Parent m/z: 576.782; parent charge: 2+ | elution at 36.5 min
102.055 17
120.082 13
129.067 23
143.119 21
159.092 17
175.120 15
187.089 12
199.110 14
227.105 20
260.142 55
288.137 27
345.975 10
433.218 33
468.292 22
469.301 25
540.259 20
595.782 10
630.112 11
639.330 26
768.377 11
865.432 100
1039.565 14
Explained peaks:
175.120 → y1 +R
540.259 → y4 +FSM
639.330 → y5 +V
768.377 → y6 +E
865.432 → y7 +P
433.218 → y7^2
288.137 → b2 +TW
260.142 → a2
199.110 → int. PE-28
227.105 → int. PE
102.055 → imm(E)
120.082 → imm(F)
159.092 → imm(W)
Match: TWPEVFSMR
Match probability: 99%
Modified residues: none
Monoisotopic mass: 1151.5434 Da
Explained intensity: 71%
Cleavages seen: 5 of 8
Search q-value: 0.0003
Protein: DUF459 domain-containing protein (C3Y92_12285, A0A4P6HLA0)
Order not fixed by the main ion series: T1-W2, F6-M8

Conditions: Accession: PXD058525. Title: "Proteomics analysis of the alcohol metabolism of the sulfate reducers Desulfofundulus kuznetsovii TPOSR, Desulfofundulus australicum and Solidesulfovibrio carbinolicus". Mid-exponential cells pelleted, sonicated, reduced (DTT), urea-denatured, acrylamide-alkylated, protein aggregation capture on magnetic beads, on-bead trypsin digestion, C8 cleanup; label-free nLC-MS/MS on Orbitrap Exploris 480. The sample: material: cells; genotype: wild type; treatment: electron donor: methanol; dose: 20 mM; medium: sulfate basal medium with cobalt and vitamin B12; time: mid-exponential phase. Digestion of the proteins employed trypsin. Mass spectrometer: Orbitrap Exploris 480. Fragmentation method: HCD.